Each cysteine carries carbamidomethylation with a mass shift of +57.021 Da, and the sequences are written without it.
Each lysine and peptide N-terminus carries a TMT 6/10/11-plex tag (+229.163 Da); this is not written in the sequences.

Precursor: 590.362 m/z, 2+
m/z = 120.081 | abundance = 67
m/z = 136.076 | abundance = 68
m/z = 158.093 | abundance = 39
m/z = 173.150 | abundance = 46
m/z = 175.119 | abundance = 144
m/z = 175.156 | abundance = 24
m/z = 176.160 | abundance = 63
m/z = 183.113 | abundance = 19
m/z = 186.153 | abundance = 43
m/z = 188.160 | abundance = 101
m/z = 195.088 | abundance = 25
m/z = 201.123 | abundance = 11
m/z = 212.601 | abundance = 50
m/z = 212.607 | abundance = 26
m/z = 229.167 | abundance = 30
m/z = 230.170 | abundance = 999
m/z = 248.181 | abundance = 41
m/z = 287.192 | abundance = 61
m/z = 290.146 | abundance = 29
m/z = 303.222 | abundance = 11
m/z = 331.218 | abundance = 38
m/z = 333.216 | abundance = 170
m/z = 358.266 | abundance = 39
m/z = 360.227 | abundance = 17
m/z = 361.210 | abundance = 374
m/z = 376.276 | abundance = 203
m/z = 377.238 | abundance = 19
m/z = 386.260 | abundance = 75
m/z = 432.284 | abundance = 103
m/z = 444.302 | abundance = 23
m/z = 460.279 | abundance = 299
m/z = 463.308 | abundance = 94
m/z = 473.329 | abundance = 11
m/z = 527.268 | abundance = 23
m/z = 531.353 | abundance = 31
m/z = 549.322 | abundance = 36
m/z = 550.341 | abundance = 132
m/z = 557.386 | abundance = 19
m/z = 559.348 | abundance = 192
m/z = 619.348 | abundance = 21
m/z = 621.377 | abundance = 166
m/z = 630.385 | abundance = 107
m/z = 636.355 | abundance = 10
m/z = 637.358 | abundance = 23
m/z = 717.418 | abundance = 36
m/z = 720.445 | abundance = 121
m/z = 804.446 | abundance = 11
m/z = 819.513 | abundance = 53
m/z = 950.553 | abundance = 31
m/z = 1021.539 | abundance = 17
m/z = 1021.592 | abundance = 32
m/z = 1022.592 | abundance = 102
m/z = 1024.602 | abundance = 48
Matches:
- MVVASSK (confidence 99%)
Molecular formula: C46[13C]8H96N10[15N]2O14S; Bond coverage: 6 of 6; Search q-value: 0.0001; Measured neutral mass: 1178.709 Da; Order not fixed by the main ion series: none
Ion assignments:
376.276 y1+
463.308 y2+
550.341 y3+
621.377 y4+
720.445 y5+
819.513 y6+
361.210 b1+
460.279 b2+
559.348 b3+
630.385 b4+
717.418 b5+
804.446 b6+
358.266 y1-H2O+
333.216 a1+
432.284 a2+
531.353 a3+
230.170 whole tag

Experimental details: Material from Mus musculus was analysed. Experimental condition: material: liver. Digestion enzyme: trypsin. The instrument was Q Exactive HF.